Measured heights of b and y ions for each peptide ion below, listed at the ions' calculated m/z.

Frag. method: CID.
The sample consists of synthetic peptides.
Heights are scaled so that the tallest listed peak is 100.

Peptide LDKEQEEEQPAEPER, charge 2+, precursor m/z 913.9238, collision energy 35
357.213; 1 = b3
401.214; 39 = y3
486.256; 7 = b4
530.257; 8 = y4
601.294; 4 = y5
614.314; 3 = b5
698.347; 100 = y6
743.357; 9 = b6
799.868; 30 = y13++
826.405; 18 = y7
857.382; 3 = y14++
872.400; 7 = b7
955.448; 13 = y8
1001.442; 13 = b8
1084.491; 21 = y9
1129.501; 39 = b9
1213.533; 13 = y10
1297.591; 6 = b11
1341.592; 9 = y11
1426.633; 34 = b12
1470.634; 8 = y12
1652.729; 3 = b14

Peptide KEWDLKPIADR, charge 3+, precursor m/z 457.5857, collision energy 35
175.119; 5 = y1
258.145; 1 = b2
286.164; 51 = y5++
350.211; 3 = y6++
361.183; 13 = y3
400.719; 2 = b6++
406.753; 78 = y7++
444.224; 2 = b3
449.245; 3 = b7++
474.267; 7 = y4
505.787; 1 = b8++
541.306; 5 = b9++
557.306; 11 = y9++
559.251; 62 = b4
571.320; 100 = y5
598.819; 6 = b10++
621.828; 29 = y10++
672.335; 20 = b5
800.430; 13 = b6

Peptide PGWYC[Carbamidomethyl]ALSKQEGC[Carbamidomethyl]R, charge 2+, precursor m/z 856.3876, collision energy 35
335.150; 2 = y2
341.161; 30 = b3
392.171; 33 = y3
489.245; 1 = y8++
504.224; 23 = b4
521.214; 30 = y4
524.764; 2 = y9++
596.284; 3 = b10++
604.779; 7 = y10++
649.272; 59 = y5
660.806; 2 = b11++
664.255; 15 = b5
686.311; 45 = y11++
689.316; 3 = b12++
735.292; 32 = b6
769.332; 13 = b13++
777.367; 62 = y6
779.350; 66 = y12++
807.861; 47 = y13++
848.376; 35 = b7
864.399; 100 = y7
935.408; 12 = b8
977.483; 74 = y8
1048.520; 82 = y9
1063.503; 24 = b9
1191.562; 19 = b10
1208.551; 93 = y10
1320.604; 29 = b11
1371.614; 36 = y11
1377.626; 3 = b12
1537.656; 8 = b13
1557.694; 1 = y12
1614.715; 1 = y13

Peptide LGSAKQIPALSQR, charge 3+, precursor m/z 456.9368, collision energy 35
171.113; 2 = b2
252.150; 3 = y4++
293.171; 1 = b6++
303.178; 3 = y2
336.195; 100 = y6++
349.713; 11 = b7++
390.210; 21 = y3
392.737; 2 = y7++
398.240; 6 = b8++
433.758; 17 = b9++
490.300; 15 = b10++
503.294; 19 = y4
520.814; 1 = y9++
533.816; 2 = b11++
556.333; 2 = y10++
574.331; 12 = y5
585.336; 9 = b6
599.849; 11 = y11++
628.359; 7 = y12++
671.383; 32 = y6
698.420; 36 = b7
866.509; 4 = b9

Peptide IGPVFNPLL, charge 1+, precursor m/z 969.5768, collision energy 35
342.239; 14 = y3
456.282; 25 = y4
514.302; 9 = b5
603.350; 14 = y5
628.345; 61 = b6
725.398; 16 = b7
799.471; 100 = y7
838.482; 89 = b8
856.493; 18 = y8

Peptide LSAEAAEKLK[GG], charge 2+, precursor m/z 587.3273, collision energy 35
201.123; 14 = b2
261.156; 52 = y1
272.160; 11 = b3
374.240; 31 = y2
387.229; 3 = y6++
400.711; 1 = b8++
401.203; 17 = b4
451.751; 3 = y7++
457.253; 1 = b9++
472.240; 23 = b5
487.269; 36 = y8++
502.335; 46 = y3
530.785; 52 = y9++
543.277; 22 = b6
631.377; 78 = y4
672.320; 18 = b7
702.414; 100 = y5
773.452; 79 = y6
800.415; 16 = b8
902.494; 20 = y7
913.499; 76 = b9
973.531; 12 = y8
1060.563; 3 = y9

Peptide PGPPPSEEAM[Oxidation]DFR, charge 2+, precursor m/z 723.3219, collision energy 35
322.187; 30 = y2
349.187; 2 = b4
549.232; 4 = y9++
597.758; 12 = y10++
646.285; 100 = y11++
655.287; 2 = y5
662.314; 2 = b7
674.796; 9 = y12++
784.329; 3 = y6
791.357; 1 = b8
1097.457; 8 = y9
1124.456; 26 = b11
1194.510; 10 = y10

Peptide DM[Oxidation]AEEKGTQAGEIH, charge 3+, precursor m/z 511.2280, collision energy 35
156.077; 3 = y1
199.605; 3 = y3++
263.070; 23 = b2
263.635; 2 = y5++
269.161; 6 = y2
327.664; 2 = y6++
334.107; 7 = b3
378.188; 1 = y7++
398.203; 2 = y3
439.682; 6 = b8++
455.225; 21 = y4
463.149; 6 = b4
470.746; 6 = y9++
503.711; 4 = b9++
526.262; 29 = y5
535.267; 10 = y10++
539.229; 7 = b10++
567.740; 2 = b11++
592.192; 3 = b5
599.789; 33 = y11++
632.262; 5 = b12++
635.307; 100 = y12++
654.321; 4 = y6
812.390; 2 = y8
878.356; 3 = b8

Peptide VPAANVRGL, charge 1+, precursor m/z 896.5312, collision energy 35
339.203; 4 = b4
345.224; 6 = y3
444.293; 8 = y4
453.246; 29 = b5
552.314; 24 = b6
558.336; 7 = y5
629.373; 11 = y6
700.410; 18 = y7
708.415; 100 = b7
765.437; 25 = b8
797.463; 5 = y8

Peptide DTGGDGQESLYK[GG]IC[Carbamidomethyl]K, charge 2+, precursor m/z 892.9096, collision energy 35
274.103; 2 = b3
307.143; 32 = y2
331.125; 4 = b4
420.228; 36 = y3
446.152; 16 = b5
503.173; 4 = b6
577.797; 2 = y8++
631.232; 19 = b7
641.827; 2 = y9++
662.365; 84 = y4
670.337; 26 = y10++
683.299; 3 = b12++
727.851; 19 = y11++
739.842; 4 = b13++
756.362; 22 = y12++
760.274; 31 = b8
784.872; 86 = y13++
819.857; 8 = b14++
825.429; 100 = y5
835.396; 56 = y14++
847.306; 20 = b9
938.513; 36 = y6
960.391; 22 = b10
1025.545; 100 = y7
1123.454; 23 = b11
1154.587; 68 = y8
1282.646; 11 = y9
1339.667; 41 = y10
1365.592; 35 = b12
1454.694; 4 = y11
1478.676; 27 = b13
1511.716; 3 = y12
1568.737; 3 = y13
1638.706; 11 = b14

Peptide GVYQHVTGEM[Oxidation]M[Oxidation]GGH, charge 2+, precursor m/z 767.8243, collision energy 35
270.120; 2 = y3
320.160; 3 = b3
417.155; 2 = y4
421.711; 1 = b8++
544.218; 19 = y10++
564.190; 10 = y5
585.278; 21 = b5
608.248; 2 = y11++
661.779; 4 = b12++
684.346; 38 = b6
689.779; 27 = y12++
693.233; 4 = y6
739.314; 12 = y13++
750.255; 100 = y7
785.394; 20 = b7
842.416; 5 = b8
851.302; 36 = y8
950.371; 20 = y9
971.458; 12 = b9
1087.430; 17 = y10
1118.494; 5 = b10
1215.488; 2 = y11
1265.529; 2 = b11
1322.550; 1 = b12
1378.551; 10 = y12
1379.572; 11 = b13

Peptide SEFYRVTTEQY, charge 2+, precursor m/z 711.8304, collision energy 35
217.082; 3 = b2
310.140; 23 = y2
364.150; 6 = b3
439.182; 7 = y3
442.219; 1 = b7++
527.214; 3 = b4
530.259; 5 = y8++
540.230; 24 = y4
557.264; 14 = b9++
603.793; 40 = y9++
621.293; 100 = b10++
641.278; 15 = y5
683.315; 24 = b5
740.346; 13 = y6
782.383; 28 = b6
883.431; 63 = b7
896.447; 8 = y7
984.479; 32 = b8
1059.510; 7 = y8
1113.521; 50 = b9
1206.579; 6 = y9
1241.580; 9 = b10

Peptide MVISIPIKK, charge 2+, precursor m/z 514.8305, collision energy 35
231.116; 38 = b2
275.208; 2 = y2
299.718; 3 = y5++
344.200; 7 = b3
399.776; 53 = y7++
431.232; 5 = b4
449.310; 15 = y8++
485.345; 37 = y4
544.316; 2 = b5
598.429; 13 = y5
685.461; 60 = y6
798.545; 100 = y7
897.613; 7 = y8